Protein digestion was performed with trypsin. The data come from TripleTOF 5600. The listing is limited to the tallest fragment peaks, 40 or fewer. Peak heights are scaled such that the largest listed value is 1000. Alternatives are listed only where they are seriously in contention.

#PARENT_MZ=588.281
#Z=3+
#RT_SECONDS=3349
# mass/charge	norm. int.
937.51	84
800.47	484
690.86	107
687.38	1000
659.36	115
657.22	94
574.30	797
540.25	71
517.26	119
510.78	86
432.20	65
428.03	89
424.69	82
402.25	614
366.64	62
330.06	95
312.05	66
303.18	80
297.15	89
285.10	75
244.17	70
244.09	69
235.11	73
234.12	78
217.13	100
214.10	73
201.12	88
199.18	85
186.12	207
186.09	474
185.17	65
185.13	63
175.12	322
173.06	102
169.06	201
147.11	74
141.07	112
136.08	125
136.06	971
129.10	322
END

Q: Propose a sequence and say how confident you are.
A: ANVS[Phospho]QVM[Oxidation]HIIGDVAGR
Estimated confidence: firm

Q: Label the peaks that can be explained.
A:
- b2-NH3, 169.06
- int. GD, 173.06
- y1, 175.12
- b2, 186.09
- int. M[Oxidation]H, 285.10
- y3, 303.18
- y4, 402.25
- y6, 574.30
- y7, 687.38
- y13-H3PO4^2, 690.86
- y8, 800.47
- y9, 937.51